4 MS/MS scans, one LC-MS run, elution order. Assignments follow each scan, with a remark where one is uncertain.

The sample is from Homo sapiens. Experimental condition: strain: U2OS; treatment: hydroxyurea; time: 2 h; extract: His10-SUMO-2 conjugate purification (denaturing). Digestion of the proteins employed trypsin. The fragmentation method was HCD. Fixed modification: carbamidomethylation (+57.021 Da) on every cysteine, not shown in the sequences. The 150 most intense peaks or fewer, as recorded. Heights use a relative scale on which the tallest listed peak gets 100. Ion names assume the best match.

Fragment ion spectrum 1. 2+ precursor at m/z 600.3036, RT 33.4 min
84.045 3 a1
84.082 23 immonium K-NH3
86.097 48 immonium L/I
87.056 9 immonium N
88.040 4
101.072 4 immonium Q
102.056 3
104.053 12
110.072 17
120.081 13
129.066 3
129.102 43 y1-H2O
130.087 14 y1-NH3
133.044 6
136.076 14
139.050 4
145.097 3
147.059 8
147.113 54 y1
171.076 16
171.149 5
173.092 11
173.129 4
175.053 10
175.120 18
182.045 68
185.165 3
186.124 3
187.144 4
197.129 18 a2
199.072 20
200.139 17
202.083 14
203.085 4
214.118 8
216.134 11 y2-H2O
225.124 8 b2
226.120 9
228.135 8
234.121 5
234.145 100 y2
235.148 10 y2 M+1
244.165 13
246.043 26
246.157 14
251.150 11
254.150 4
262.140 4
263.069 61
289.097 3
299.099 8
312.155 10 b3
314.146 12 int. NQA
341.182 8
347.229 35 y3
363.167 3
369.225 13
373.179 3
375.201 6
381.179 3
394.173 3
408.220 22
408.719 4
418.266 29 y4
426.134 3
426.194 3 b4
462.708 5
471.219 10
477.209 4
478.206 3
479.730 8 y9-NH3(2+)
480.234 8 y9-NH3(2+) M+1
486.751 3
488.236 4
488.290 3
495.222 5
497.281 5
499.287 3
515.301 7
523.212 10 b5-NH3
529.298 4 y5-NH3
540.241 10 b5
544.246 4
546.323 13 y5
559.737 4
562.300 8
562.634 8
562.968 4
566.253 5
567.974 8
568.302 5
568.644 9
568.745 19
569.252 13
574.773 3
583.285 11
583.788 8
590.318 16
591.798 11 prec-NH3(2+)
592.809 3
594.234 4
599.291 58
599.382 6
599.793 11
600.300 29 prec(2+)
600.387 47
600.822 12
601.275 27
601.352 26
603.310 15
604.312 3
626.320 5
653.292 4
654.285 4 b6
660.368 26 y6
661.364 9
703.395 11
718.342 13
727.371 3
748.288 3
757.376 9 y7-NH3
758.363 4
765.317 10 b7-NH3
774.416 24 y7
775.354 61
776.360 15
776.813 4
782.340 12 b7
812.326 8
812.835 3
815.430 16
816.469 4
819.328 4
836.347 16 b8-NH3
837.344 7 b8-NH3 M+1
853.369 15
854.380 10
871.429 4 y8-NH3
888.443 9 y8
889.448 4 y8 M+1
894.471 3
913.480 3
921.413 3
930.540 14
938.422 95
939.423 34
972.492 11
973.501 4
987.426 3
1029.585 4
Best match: [-17.0265]-QLSNNNQALSK, probability 99%
Elemental formula: C49H82N16O19
Protein: Inactive histone-lysine N-methyltransferase 2E (KMT2E, Q8IZD2)
Organism: Homo sapiens
Order not shown by the fragments: Q1-L2

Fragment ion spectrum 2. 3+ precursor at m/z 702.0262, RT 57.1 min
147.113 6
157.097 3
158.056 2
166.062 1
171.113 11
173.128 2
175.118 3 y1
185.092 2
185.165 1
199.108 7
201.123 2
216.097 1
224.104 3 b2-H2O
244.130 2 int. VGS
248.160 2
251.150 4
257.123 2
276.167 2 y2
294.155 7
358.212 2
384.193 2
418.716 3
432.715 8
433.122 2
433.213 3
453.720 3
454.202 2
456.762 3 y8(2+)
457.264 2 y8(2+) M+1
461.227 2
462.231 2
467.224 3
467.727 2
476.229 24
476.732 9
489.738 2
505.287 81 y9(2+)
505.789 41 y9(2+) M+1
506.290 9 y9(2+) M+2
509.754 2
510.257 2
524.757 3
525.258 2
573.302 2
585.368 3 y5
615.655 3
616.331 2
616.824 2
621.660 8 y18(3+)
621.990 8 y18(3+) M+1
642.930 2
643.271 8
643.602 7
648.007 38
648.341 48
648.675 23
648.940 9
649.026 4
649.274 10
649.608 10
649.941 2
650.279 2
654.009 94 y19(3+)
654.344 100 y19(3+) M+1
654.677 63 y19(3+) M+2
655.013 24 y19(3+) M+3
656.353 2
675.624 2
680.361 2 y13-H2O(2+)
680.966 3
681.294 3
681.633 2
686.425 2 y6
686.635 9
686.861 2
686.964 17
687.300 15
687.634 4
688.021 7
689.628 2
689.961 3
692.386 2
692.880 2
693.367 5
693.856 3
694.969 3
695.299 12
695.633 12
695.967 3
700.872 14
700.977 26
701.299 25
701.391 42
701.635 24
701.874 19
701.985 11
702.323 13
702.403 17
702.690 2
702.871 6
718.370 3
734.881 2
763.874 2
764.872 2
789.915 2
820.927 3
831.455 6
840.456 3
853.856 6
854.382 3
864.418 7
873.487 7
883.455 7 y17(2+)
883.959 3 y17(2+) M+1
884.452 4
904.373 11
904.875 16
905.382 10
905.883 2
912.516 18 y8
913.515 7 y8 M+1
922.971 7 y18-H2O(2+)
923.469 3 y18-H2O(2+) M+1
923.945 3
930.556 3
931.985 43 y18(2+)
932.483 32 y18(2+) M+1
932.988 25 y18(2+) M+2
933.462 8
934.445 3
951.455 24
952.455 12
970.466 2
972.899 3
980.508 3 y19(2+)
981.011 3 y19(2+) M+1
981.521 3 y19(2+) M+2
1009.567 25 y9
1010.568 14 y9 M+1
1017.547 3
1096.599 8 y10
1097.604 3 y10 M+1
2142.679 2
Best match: [+43.0058]-TPPSTTVGSHSPPETPVLTR, probability 99%
Elemental formula: C90H146N26O32
Protein: MYND-type zinc finger-containing chromatin reader ZMYND8 (ZMYND8, Q9ULU4)
Organism: Homo sapiens
Order not shown by the fragments: S4-H10, P13-E14, P16-L18

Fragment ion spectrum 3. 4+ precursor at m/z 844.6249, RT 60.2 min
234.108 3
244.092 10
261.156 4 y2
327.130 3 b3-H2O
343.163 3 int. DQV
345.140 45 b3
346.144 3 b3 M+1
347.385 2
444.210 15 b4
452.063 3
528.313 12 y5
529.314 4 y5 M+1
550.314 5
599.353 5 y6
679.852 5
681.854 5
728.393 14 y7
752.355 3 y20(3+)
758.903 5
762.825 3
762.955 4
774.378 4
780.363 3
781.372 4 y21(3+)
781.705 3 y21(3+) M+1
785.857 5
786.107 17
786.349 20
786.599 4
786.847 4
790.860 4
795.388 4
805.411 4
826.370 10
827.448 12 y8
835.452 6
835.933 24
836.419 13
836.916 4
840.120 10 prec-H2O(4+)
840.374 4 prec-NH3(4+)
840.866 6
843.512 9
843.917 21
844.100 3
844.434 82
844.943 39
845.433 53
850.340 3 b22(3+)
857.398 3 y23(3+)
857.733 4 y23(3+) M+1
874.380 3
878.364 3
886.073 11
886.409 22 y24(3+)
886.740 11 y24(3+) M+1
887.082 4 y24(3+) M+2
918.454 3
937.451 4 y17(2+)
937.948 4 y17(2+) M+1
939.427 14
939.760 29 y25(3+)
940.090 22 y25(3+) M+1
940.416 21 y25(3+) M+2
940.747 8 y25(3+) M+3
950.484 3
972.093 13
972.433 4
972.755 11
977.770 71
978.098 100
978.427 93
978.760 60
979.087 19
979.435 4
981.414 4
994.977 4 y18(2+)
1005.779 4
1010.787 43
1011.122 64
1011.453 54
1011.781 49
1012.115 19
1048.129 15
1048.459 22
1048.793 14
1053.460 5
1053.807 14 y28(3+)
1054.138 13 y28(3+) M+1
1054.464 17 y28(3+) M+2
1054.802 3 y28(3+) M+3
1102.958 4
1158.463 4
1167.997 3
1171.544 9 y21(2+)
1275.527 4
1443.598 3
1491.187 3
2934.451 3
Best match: TDQVDCSDLSEHN[+0.9840]GLDREESMEVEAPVANK, probability 80% or TDQVDCSDLSEHNGLDREESMEVEAPVANK picked at isotope +1, probability 15%
The extra dalton could be deamidation or an isotope peak.
Protein: Sal-like protein 1 (SALL1, Q9NSC2)
Organism: Homo sapiens

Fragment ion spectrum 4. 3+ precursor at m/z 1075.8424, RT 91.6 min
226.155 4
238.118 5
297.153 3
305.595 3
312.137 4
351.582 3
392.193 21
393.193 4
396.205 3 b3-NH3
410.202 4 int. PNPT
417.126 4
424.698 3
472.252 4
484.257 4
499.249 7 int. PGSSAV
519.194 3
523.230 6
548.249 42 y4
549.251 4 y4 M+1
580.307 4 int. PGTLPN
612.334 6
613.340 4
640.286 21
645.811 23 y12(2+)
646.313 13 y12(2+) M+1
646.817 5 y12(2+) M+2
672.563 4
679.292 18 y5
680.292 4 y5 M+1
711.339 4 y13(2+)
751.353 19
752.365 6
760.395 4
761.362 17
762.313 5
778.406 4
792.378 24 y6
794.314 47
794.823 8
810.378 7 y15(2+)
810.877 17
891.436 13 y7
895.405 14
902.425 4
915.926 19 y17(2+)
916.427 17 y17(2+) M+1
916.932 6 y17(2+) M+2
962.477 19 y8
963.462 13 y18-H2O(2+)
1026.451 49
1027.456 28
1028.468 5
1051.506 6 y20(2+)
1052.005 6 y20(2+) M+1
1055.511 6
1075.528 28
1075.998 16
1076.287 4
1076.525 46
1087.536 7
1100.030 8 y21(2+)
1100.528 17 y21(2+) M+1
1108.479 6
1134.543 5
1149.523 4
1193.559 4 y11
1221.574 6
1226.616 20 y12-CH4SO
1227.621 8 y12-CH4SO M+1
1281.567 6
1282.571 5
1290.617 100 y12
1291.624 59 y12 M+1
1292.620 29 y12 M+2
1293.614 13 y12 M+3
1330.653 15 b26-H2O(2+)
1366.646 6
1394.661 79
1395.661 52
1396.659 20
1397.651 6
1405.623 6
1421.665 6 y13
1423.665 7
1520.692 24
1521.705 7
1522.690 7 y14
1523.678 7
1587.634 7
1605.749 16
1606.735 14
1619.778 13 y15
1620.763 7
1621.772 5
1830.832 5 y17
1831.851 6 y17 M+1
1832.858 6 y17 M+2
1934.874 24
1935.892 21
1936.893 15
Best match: QRQPMPASMPGTLPNPTMPGSSAVLMPM[+15.9949]ER, probability 90%
Elemental formula: C135H225N39O42S5
Protein: Cyclic AMP-responsive element-binding protein 5 (CREB5, Q02930)
Organism: Homo sapiens
Order not shown by the fragments: Q1-M9, G11-L13, P14-N15, G20-S22, P27-R30